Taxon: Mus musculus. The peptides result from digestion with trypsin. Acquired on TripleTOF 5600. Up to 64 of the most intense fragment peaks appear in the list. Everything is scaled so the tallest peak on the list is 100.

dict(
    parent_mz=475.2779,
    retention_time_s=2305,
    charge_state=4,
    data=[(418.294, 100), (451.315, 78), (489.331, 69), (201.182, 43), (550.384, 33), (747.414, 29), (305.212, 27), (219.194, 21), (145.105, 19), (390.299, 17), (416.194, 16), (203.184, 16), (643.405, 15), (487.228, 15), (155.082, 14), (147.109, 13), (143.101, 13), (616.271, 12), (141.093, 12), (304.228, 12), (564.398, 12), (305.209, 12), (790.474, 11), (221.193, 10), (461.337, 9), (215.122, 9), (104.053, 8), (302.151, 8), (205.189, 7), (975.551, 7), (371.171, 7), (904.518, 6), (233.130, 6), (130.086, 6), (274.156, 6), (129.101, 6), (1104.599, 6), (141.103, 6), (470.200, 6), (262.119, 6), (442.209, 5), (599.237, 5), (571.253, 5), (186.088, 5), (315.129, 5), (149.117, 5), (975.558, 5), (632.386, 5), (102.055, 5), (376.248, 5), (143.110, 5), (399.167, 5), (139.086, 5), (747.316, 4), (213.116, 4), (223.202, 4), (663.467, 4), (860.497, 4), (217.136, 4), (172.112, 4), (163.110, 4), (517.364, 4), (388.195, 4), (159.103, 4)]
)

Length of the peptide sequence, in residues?
The peptide has 12 residues.

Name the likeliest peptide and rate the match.
(+304.21)-LAPGFNAEMIVK(+304.21) [very strong, 99%]

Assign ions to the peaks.
immonium E = 102.055, immonium M = 104.053, int(PG) = 155.082, int(NA) = 186.088, int(FN) = 262.119, int(PGF) = 302.151, intact tag = 305.212, int(NAE) = 315.129, a1 = 390.299, int(PGFN) = 416.194, b1 = 418.294, y1 = 451.315, a2 = 461.337, int(PGFNA) = 487.228, b2 = 489.331, y2 = 550.384, int(PGFNAE) = 616.271, b4 = 643.405, y3 = 663.467, b5 = 790.474, b6 = 904.518, b7 = 975.558, b8 = 1104.599

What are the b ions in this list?
b1, b2, b4, b5, b6, b7 and b8.

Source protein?
Peptidyl-prolyl cis-trans isomerase FKBP9 (Fkbp9, Q9Z247), residues 528 to 539.